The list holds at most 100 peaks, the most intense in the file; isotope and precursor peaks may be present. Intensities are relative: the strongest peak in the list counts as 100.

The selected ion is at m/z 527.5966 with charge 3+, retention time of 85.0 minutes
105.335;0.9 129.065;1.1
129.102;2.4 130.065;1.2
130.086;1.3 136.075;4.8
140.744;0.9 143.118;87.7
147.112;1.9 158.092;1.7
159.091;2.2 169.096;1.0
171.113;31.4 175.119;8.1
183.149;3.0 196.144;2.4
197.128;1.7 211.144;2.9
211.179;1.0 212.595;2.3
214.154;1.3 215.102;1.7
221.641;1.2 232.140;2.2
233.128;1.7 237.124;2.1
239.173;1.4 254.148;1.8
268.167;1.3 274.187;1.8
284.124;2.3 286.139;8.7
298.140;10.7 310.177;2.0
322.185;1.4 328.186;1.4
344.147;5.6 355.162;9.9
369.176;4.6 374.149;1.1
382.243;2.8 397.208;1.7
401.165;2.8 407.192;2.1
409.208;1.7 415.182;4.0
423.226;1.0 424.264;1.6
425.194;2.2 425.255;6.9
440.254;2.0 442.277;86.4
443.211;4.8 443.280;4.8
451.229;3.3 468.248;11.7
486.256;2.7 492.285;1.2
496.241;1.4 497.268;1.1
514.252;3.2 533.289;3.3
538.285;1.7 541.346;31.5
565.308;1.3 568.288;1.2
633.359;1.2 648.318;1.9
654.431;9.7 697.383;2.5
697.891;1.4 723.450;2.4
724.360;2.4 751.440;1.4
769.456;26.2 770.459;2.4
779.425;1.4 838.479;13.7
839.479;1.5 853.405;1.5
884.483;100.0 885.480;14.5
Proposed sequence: KPNQPYEWIS(fo)YK
Certainty: 0.40
Alternatives: other - 0.60
Precursor neutral mass: 1579.768 Da
Fragment matches: y1-H2O (129.102), y1-NH3 (130.086), imm. Y (136.075), y1 (147.112), imm. W (159.091), y2 (310.177), b3-H2O (322.185), y3-H2O (407.192), b4-NH3 (451.229), y4 (538.285), b5 (565.308), y5 (724.360), y6 (853.405)

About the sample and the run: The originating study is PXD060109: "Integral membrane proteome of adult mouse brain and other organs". Sampled organism(s): Mus musculus. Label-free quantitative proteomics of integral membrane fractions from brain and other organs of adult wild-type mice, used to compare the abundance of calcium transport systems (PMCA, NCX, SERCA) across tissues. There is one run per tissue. Sample details: genotype: wild type; material: heart; extract: integral membrane fraction (carbonate-extracted); time: adult. Digestion protease: trypsin.